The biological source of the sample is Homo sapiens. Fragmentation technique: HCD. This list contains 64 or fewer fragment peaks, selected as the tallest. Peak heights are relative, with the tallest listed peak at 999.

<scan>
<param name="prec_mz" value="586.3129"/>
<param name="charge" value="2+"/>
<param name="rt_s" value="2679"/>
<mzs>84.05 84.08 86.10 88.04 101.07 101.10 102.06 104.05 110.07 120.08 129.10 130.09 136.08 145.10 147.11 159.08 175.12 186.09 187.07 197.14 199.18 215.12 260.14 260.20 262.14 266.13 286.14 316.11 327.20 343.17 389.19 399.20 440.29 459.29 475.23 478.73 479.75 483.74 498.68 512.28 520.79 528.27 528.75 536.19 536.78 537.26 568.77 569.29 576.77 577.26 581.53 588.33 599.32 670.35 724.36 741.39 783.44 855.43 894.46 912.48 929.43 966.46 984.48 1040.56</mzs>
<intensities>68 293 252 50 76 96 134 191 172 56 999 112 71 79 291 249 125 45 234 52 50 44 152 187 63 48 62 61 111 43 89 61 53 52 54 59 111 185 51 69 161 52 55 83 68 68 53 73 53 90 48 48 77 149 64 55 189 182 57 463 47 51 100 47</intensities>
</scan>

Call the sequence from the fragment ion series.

Precursor m/z = 586.3129, charge = 2+, neutral mass = 1170.611 Da.

y ions: C-terminus first, starting mass water plus a proton (19.018):
y1 147.11: +128.09 = K
y2 262.14: +115.03 = D
y3 399.20: +137.06 = H
y4 512.28: +113.08 = L/I
y5 599.32: +87.04 = S
y6 670.35: +71.03 = A
y7 783.44: +113.09 = L/I
y8 912.48: +129.04 = E
y9 1040.56: +128.08 = K
How far from the last y ion to MH+? 131.06 = M

Beginning at a proton (1.007), read the b ions from the N-terminus:
b2 260.14: +259.13 = a gap (could be K + M, in either order)
b3 389.19: +129.05 = E

Sequence matched: MKELASLHDK (theoretical mass 1170.607 Da). Telling L from I takes more than these masses.

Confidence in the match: 99%
Fragment matches: 147.11 -> y1; 262.14 -> y2; 399.20 -> y3; 512.28 -> y4; 599.32 -> y5; 670.35 -> y6; 783.44 -> y7; 912.48 -> y8; 1040.56 -> y9; 520.79 -> y9^2+; 260.14 -> b2; 389.19 -> b3; 129.10 -> y1-H2O; 130.09 -> y1-NH3; 894.46 -> y8-H2O; 84.05 -> immonium E-H2O; 84.08 -> immonium K-NH3; 86.10 -> immonium L/I; 88.04 -> immonium D; 102.06 -> immonium E; 104.05 -> immonium M; 110.07 -> immonium H